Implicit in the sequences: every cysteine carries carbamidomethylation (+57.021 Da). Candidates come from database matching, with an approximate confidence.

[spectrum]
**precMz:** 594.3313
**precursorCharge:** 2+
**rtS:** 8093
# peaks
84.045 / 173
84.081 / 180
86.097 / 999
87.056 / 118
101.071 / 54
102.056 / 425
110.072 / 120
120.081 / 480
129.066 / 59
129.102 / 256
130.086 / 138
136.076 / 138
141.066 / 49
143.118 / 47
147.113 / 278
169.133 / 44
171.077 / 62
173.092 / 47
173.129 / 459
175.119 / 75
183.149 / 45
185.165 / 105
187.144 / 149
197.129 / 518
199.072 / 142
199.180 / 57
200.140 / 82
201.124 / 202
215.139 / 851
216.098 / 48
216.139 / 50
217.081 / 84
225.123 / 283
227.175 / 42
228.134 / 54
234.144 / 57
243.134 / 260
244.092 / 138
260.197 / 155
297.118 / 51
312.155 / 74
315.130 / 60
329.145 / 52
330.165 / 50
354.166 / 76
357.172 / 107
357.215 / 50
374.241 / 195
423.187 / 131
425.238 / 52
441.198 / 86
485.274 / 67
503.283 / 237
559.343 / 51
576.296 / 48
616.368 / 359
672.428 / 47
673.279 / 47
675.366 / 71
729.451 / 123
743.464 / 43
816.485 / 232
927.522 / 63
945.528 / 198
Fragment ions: y1 +K = 147.11, y2 +L = 260.20, y3 +N = 374.24, y4 +E = 503.28, y5 +L = 616.37, y6 +L = 729.45, y7 +S = 816.49, y8 +E = 945.53, b2 +EL = 243.13, y1-H2O = 129.10, y1-NH3 = 130.09, y3-NH3 = 357.22, y4-H2O = 485.27, y8-H2O = 927.52, b2-H2O = 225.12, b3-H2O = 354.17, b4-H2O = 441.20, a1 = 102.06, a2 = 215.14, internal SL-CO = 173.13, internal ES-H2O = 199.07, internal LL-CO = 199.18, internal NL-CO = 200.14, internal SL = 201.12, internal EN-CO = 216.10, internal ES = 217.08, internal LL = 227.18, internal NL = 228.13, internal EN = 244.09, internal LES-H2O = 312.16, internal LES = 330.17, imm. E-H2O = 84.05, imm. K-NH3 = 84.08, imm. L/I = 86.10, imm. N = 87.06
Assignment: ELESLLENLK [confident]
Modifications: none
Elemental formula: C52H90N12O19
Share of listed intensity explained: 72%
Backbone bonds with an ion: 8 of 9
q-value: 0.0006
Protein match: HoloCentric chromosome binding Protein (hcp-1, O76447)
Position in protein: 882-891

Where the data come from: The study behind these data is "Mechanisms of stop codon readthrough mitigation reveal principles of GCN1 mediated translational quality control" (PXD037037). Species in the dataset: Caenorhabditis elegans and Homo sapiens. Digestion enzyme: trypsin. Note that the data were acquired on Q Exactive HF with HCD fragmentation.